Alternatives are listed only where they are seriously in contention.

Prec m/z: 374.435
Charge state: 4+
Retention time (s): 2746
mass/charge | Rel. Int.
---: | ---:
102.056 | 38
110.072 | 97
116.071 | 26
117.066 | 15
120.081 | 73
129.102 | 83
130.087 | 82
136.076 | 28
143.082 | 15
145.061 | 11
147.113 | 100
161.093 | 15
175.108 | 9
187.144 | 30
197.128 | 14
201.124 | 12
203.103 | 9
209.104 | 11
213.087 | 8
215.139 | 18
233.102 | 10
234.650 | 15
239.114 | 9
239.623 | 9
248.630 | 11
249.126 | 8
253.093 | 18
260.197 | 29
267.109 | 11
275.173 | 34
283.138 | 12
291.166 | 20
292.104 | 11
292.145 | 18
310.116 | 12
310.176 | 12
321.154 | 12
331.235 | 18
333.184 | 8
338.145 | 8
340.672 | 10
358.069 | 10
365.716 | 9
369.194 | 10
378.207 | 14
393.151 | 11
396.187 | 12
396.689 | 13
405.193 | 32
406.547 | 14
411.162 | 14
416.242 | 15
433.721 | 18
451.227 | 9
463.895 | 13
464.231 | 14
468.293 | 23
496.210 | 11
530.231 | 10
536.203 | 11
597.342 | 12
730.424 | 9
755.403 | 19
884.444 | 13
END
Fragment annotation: 147.113 y1+, 260.197 y2+, 331.235 y3+, 468.293 y4+, 234.650 y4++, 597.342 y5+, 755.403 y7+, 378.207 y7++, 884.444 y8+, 333.184 y9+++, 145.061 b2+, 129.102 y1-H2O+, 130.087 y1-NH3+, 433.721 y8-H2O++, 117.066 a2+, 310.116 internal-GDH, 338.145 internal-EHA, 411.162 internal-GDHT, 451.227 internal-EHAI, 102.056 immonium E, 110.072 immonium H
Potential peptides: {"SGDHTLEGTEHAIK": 0.99}
Modified residues: none
Monoisotopic mass: 1493.7110 Da
Backbone bonds with an ion: 9 of 13
From protein: von Willebrand factor A domain-containing protein 8 (VWA8, A3KMH1)
Position in protein: 1801-1814
Observed mass: 1493.711 Da

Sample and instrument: Origin (species): Homo sapiens. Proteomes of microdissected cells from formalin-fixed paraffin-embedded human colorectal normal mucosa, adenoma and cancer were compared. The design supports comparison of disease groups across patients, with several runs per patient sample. The sample: material: colorectal tissue, microdissected cells (FFPE); clinical group: adenoma. These are HCD spectra.